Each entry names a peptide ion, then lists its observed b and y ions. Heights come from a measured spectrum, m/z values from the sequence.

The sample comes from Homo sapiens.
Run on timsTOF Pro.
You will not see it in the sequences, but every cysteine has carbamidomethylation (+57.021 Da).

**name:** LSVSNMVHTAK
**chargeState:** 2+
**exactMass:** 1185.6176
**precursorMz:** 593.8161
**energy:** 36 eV
- 456.257=999 (y4)
- 555.325=434 (y5)
- 686.365=489 (y6)
- 800.408=483 (y7)
- 887.440=736 (y8)
- 969.482=236 (b9)
- 986.509=324 (y9)
- 1073.541=176 (y10)
//

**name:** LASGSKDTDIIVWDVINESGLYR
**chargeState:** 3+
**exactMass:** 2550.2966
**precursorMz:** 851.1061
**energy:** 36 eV
- 451.266=226 (y3)
- 494.751=446 (b10(2+))
- 508.288=280 (y4)
- 551.293=999 (b11(2+))
- 595.320=357 (y5)
- 600.827=565 (b12(2+))
- 693.867=380 (b13(2+))
- 724.362=256 (y6)
- 751.380=678 (b14(2+))
- 800.914=440 (b15(2+))
- 838.405=583 (y7)
- 857.457=464 (b16(2+))
- 875.411=375 (b9)
- 951.489=464 (y8)
- 978.999=892 (b18(2+))
- 988.495=333 (b10)
- 1101.579=232 (b11)
- 1165.585=107 (y10)
- 1200.647=113 (b12)
- 1351.664=280 (y11)
//

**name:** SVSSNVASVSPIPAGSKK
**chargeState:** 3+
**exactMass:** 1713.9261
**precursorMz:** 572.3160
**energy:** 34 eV
- 274.140=65 (b3)
- 419.261=855 (y4)
- 442.764=704 (y9(2+))
- 475.215=733 (b5)
- 490.298=992 (y5)
- 574.283=395 (b6)
- 587.351=963 (y6)
- 700.435=783 (y7)
- 732.352=654 (b8)
- 764.920=992 (y16(2+))
- 797.488=999 (y8)
- 884.520=481 (y9)
- 983.588=359 (y10)
- 1070.620=496 (y11)
- 1141.658=460 (y12)
//

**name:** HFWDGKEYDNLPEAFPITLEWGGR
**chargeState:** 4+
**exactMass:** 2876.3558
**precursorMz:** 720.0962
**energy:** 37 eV
- 285.135=764 (b2)
- 475.241=676 (y4)
- 514.780=215 (y9(2+))
- 604.284=842 (y5)
- 646.770=999 (b10(2+))
- 703.312=881 (b11(2+))
- 717.368=333 (y6)
- 818.416=901 (y7)
- 851.878=833 (b14(2+))
- 900.400=862 (b7)
- 925.413=754 (b15(2+))
- 931.500=637 (y8)
- 1028.552=245 (y9)
- 1405.617=509 (b11)
//

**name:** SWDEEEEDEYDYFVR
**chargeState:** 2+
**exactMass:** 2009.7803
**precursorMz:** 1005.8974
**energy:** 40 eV
- 389.146=715 (b3)
- 421.256=999 (y3)
- 518.188=672 (b4)
- 584.319=551 (y4)
- 647.231=474 (b5)
- 699.346=250 (y5)
- 776.273=740 (b6)
- 862.409=456 (y6)
- 991.452=482 (y7)
- 1149.385=629 (b9)
- 1235.521=534 (y9)
- 1364.564=594 (y10)
- 1427.476=568 (b11)
//

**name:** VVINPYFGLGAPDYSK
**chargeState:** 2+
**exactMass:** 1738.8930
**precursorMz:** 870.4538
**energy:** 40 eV
- 312.228=999 (b3)
- 426.271=978 (b4)
- 609.288=652 (y5)
- 737.346=452 (y7)
- 833.456=673 (b7)
- 850.430=568 (y8)
- 890.477=652 (b8)
- 907.452=473 (y9)
- 1217.584=263 (y11)
//

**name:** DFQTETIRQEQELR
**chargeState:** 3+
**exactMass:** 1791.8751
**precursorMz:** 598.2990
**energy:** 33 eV
- 288.203=405 (y2)
- 479.757=415 (y7(2+))
- 586.823=478 (y9(2+))
- 651.344=488 (y10(2+))
- 701.868=449 (y11(2+))
- 765.897=999 (y12(2+))
- 802.405=265 (y6)
//

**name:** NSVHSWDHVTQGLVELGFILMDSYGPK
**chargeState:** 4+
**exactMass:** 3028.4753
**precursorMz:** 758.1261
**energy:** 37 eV
- 301.187=343 (y3)
- 464.250=455 (y4)
- 551.282=236 (y5)
- 646.294=633 (b11(2+))
- 666.309=296 (y6)
- 674.805=591 (b12(2+))
- 731.347=999 (b13(2+))
- 780.881=520 (b14(2+))
- 797.350=680 (y7)
- 826.348=325 (b7)
- 845.403=698 (b15(2+))
- 901.945=420 (b16(2+))
- 910.434=627 (y8)
- 930.455=284 (b17(2+))
- 1003.990=402 (b18(2+))
- 1023.518=290 (y9)
- 1062.475=207 (b9)
- 1170.586=142 (y10)
- 1348.603=390 (b12)
//

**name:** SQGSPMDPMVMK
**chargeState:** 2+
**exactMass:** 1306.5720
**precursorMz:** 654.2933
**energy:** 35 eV
- 273.119=536 (b3)
- 508.262=576 (y4)
- 605.315=551 (y5)
- 703.272=304 (b7)
- 720.342=471 (y6)
- 948.435=576 (y8)
- 1035.467=448 (y9)
- 1092.489=999 (y10)
- 1220.547=240 (y11)
//

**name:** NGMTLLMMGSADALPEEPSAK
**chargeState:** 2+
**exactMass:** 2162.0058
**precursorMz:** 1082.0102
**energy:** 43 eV
- 303.112=880 (b3)
- 402.235=728 (y4)
- 517.244=364 (b5)
- 531.277=491 (y5)
- 630.328=440 (b6)
- 660.320=525 (y6)
- 757.373=999 (y7)
- 761.368=635 (b7)
- 870.457=550 (y8)
- 892.409=491 (b8)
- 941.494=686 (y9)
- 949.430=491 (b9)
- 1036.462=872 (b10)
- 1056.521=288 (y10)
- 1127.558=245 (y11)
- 1214.590=381 (y12)
- 1222.526=237 (b12)
- 1271.611=601 (y13)
- 1402.652=415 (y14)
- 1406.648=212 (b14)
- 1533.692=449 (y15)
//

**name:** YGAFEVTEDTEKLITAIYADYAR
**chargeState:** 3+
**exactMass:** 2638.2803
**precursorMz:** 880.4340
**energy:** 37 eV
- 292.129=443 (b3)
- 409.219=544 (y3)
- 578.803=443 (y10(2+))
- 595.283=438 (y5)
- 758.347=284 (y6)
- 871.431=467 (y7)
- 942.468=307 (y8)
- 986.997=514 (y17(2+))
- 1036.531=999 (y18(2+))
- 1043.516=698 (y9)
- 1101.052=662 (y19(2+))
- 1174.586=384 (y20(2+))
- 1238.616=165 (y22(2+))
//